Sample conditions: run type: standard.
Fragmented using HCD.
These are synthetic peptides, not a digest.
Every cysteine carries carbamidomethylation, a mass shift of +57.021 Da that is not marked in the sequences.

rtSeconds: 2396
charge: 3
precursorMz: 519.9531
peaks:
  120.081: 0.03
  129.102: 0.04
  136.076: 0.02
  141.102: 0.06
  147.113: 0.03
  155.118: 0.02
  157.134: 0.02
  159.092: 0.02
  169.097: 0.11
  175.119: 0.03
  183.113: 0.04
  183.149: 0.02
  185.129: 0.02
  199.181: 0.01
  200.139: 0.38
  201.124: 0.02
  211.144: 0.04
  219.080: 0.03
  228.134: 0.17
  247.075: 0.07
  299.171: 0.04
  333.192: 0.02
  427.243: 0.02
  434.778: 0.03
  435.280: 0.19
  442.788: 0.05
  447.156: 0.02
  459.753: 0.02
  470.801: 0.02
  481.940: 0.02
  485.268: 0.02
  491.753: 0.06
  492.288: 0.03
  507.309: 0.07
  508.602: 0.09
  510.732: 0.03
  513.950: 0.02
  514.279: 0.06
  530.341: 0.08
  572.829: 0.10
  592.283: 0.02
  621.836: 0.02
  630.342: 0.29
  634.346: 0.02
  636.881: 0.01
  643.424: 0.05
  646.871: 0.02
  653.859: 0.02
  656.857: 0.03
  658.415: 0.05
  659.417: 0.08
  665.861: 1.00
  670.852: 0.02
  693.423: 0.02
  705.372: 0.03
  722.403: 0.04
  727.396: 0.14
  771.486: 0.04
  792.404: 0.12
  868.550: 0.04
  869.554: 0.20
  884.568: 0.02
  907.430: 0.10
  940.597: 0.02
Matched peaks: LA-CO internal (157.13) | y1 (175.12) | LA internal (185.13) | a2 (200.14) | DM-CO internal (219.08) | b2 (228.13) | DM internal (247.08) | b3 (299.17) | y8²⁺ (442.79) | ADME internal (447.16) | y13³⁺ (481.94) | y9²⁺ (507.31) | precursor-H2O³⁺ (513.95) | precursor-NH3³⁺ (514.28) | y5 (530.34) | y10²⁺ (572.83) | y11²⁺ (630.34) | y6 (643.42) | y12-H2O²⁺ (656.86) | y12²⁺ (665.86) | y13²⁺ (722.40) | y7 (771.49) | y8 (884.57)
Putative peptide: NLADMELQLGAVKR
How sure: near certain, 99%
Alternative assignments: none close
Monoisotopic mass: 1556.8345 Da
Error: +1.9 ppm
Observed mass: 1556.837 Da